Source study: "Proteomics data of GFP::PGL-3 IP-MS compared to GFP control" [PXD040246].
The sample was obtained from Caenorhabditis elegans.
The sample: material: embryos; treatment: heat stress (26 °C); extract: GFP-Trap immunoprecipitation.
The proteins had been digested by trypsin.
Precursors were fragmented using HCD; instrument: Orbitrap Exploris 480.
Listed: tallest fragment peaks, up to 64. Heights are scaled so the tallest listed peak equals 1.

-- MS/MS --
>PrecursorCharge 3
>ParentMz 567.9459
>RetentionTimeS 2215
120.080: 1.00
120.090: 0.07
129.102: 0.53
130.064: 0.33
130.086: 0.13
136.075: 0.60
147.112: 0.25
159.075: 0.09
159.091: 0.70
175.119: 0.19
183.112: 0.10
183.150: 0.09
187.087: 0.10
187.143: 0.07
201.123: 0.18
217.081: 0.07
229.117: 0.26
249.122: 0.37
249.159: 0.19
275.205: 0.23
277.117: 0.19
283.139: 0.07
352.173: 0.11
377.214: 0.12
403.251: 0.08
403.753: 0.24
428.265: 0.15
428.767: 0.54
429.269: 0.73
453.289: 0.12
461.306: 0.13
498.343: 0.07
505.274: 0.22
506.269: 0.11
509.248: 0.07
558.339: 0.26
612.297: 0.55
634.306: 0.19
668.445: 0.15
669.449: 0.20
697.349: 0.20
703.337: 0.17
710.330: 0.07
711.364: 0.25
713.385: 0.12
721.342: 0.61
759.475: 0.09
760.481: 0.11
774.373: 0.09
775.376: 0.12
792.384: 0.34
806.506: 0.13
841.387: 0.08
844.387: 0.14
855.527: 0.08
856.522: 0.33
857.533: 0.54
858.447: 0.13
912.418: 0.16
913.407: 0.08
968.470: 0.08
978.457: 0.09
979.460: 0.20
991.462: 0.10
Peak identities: 147.112: y1 +K, 275.205: y2 +K, 461.306: y4 +SV, 612.297: y5 +C[Trioxidation], 711.364: y6 +V, 858.447: y7 +F, 697.349: b8, 844.387: b9 +M[Oxidation], 991.462: b10 +F, 129.102: y1-18, 130.086: y1-17, 183.150: a2, 120.080: F immonium
Peptide: LPSAGVGDM[Oxidation]FVC[Trioxidation]SVKK [0.35]
Observed mass: 1700.816 Da